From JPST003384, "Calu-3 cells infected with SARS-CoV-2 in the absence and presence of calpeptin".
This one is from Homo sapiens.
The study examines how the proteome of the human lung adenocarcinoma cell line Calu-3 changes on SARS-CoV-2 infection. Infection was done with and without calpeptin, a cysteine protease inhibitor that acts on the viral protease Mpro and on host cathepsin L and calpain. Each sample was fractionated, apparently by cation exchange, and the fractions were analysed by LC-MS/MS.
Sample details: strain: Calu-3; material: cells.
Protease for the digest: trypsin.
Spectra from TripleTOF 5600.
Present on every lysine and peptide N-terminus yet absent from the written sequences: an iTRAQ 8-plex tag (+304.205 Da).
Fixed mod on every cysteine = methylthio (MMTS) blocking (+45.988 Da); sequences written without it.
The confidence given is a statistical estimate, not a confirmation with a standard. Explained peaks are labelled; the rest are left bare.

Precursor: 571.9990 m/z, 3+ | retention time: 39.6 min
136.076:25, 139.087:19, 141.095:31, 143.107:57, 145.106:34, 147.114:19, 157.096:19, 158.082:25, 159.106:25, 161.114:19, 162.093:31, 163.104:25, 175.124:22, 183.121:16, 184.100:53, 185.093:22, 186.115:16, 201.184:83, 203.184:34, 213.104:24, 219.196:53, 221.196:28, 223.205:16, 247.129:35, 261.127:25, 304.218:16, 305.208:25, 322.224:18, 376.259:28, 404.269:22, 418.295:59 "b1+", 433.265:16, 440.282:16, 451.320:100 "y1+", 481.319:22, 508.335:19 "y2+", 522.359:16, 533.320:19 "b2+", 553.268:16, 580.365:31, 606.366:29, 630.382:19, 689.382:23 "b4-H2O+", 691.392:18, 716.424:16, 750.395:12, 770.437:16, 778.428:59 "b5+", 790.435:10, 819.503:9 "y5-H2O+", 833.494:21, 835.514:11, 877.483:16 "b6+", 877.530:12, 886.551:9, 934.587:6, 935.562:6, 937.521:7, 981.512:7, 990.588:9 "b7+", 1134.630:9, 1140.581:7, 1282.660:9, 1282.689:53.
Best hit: LDSSAVLDTGK
Probability correct: 0.99
Lower-ranked matches: none close
Mods: only the fixed ones | Molecular formula: C60[13C]14H128N18[15N]2O25 | Precursor error: -1.1 ppm | Share of listed intensity explained: 20% | Backbone bonds with an ion: 7 of 10 | Measured neutral mass: 1712.975 Da